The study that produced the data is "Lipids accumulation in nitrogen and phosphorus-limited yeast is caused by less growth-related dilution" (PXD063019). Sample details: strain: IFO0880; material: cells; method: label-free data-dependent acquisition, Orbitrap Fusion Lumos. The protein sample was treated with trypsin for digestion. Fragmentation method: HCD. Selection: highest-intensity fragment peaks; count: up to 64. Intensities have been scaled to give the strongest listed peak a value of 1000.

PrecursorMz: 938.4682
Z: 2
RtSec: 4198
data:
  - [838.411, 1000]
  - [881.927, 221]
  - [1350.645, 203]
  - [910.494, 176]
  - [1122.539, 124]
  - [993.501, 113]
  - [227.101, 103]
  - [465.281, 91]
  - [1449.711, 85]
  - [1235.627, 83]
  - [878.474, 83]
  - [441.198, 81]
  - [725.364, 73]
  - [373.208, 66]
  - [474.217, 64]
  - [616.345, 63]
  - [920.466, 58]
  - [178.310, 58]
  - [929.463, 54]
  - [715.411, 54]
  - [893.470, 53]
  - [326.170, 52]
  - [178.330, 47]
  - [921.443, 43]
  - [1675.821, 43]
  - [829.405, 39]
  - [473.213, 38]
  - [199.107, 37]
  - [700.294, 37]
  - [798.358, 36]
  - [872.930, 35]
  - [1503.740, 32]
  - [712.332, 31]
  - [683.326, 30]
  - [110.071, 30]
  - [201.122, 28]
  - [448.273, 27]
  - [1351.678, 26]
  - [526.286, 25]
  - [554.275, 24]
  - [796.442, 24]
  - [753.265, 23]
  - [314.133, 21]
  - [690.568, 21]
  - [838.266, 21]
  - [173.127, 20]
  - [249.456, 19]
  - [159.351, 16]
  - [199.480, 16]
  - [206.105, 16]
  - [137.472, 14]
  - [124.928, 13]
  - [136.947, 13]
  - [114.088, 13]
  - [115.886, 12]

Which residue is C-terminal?
Lysine, K.

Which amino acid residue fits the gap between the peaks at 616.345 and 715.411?
They sit 99.066 apart, and that matches valine (V) (residue mass 99.068).

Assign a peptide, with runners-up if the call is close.
ISPEVDLEDYVSRPEK
How sure: 99%

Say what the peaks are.
  173.127 a2
  199.107 internal PE-CO
  201.122 b2
  227.101 internal PE
  314.133 internal SPE
  326.170 internal PEV
  373.208 y3
  441.198 internal PEVD
  526.286 b5
  616.345 y5
  683.326 internal PEVDLE
  715.411 y6
  725.364 y12++
  829.405 y14-H2O++
  838.411 y14++
  872.930 y15-H2O++
  878.474 y7
  881.927 y15++
  929.463 p-H2O++
  993.501 y8
  1122.539 y9
  1235.627 y10
  1350.645 y11
  1449.711 y12
  1503.740 b13
  1675.821 y14